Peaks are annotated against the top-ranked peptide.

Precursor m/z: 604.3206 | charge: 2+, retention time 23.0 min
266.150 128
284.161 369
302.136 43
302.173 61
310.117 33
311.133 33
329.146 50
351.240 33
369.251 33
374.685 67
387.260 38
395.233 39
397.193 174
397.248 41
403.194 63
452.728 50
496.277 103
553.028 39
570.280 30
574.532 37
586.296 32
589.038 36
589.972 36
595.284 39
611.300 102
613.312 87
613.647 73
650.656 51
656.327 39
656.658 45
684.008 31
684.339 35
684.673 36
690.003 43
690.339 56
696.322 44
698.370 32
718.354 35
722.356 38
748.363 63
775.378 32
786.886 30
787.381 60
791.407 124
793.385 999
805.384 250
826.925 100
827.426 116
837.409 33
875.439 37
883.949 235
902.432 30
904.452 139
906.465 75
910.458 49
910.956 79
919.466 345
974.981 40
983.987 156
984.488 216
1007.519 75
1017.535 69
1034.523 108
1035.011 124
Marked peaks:
595.28	y5
696.32	y6 +T
793.39	y7 +P
397.19	y7^2
906.47	y8 +I
1007.52	y9 +T
302.17	b3 +LST
775.38	y7-H2O
284.16	b3-H2O
397.25	b4-H2O
Proposed peptides:
1) LSTIPTSFGER - 99%
Modifications: none
Calculated mass: 1206.6245 Da
Error: +1.8 ppm
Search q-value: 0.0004
Species: Myxococcus xanthus
Measured neutral mass: 1206.627 Da
Order not shown by the fragments: L1-S2, S7-R11

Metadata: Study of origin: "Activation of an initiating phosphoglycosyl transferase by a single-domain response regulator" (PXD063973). organism=Myxococcus xanthus DK 1622. Recorded for this sample: strain: DK1622 background; material: cells. Protein digestion was performed with trypsin. Which instrument and fragmentation? Orbitrap Exploris 480 and HCD.